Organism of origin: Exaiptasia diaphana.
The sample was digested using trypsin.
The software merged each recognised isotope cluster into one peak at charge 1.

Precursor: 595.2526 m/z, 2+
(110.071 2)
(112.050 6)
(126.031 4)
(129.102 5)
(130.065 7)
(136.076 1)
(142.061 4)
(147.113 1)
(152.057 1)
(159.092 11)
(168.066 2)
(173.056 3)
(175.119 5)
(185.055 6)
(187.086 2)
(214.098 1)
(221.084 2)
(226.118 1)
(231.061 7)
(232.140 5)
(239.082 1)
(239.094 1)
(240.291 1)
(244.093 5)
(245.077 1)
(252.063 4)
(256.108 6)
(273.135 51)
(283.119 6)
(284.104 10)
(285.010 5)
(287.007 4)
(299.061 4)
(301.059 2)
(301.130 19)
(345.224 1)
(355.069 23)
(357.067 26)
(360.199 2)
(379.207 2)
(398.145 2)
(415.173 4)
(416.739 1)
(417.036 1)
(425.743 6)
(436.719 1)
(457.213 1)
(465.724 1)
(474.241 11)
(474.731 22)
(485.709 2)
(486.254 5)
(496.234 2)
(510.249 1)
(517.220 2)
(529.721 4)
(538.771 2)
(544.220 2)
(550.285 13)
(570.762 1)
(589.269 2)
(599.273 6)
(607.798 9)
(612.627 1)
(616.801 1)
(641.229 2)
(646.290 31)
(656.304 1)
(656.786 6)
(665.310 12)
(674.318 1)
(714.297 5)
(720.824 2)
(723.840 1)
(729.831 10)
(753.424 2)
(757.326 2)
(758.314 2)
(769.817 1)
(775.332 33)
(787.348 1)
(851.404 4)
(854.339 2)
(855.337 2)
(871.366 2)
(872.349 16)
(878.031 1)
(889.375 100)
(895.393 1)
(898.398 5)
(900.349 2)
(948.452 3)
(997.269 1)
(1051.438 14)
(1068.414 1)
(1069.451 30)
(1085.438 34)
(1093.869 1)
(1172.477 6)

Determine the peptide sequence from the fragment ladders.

The precursor at m/z 595.2526, charge 2+, has a neutral mass of 1188.491 Da.

From the C-terminus, the y series, with water plus one proton (19.018) as its origin:
y1 175.119: +156.101 = R
y2 232.140: +57.021 = G
y3 360.199: +128.059 = Q
y4 474.241: +114.042 = N
y5 589.269: +115.028 = D
y6 646.290: +57.021 = G
y7 775.332: +129.042 = E
y8 889.375: +114.043 = N
From the last y ion to the whole peptide (MH+): 300.12 = a gap that may be H + Y, or N + W (this step gives no order)

b-ion series, N-terminus onward, starting at 1.007 (a proton):
b2 301.130: +300.123 = a gap that may be H + Y, or N + W (this step gives no order)
b3 415.173: +114.043 = N
b4 544.220: +129.047 = E

Partial sequence: {300.123}NEGDNQGR.

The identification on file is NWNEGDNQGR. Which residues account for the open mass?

300.123 Da is NW, whose residues add up to 300.122.
Calculated mass 1188.491 Da; observed 1188.491 Da.

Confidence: high, 99%
Fragment ions: 889.375 [y8] | 273.135 [a2] | 775.332 [y7] | 646.290 [y6] | 301.130 [b2] | 872.349 [y8-NH3] | 474.241 [y4] | 159.092 [W immonium] | 284.104 [b2-NH3] | 283.119 [b2-H2O] | 232.140 [y2] | 244.093 [int(NE)] | 175.119 [y1] | 415.173 [b3] | 529.721 [y9-NH3++] | 173.056 [int(GD)] | 589.269 [y5] | 544.220 [b4] | 757.326 [y7-H2O] | 398.145 [b3-NH3] | 360.199 [y3] | 871.366 [y8-H2O] | 457.213 [y4-NH3]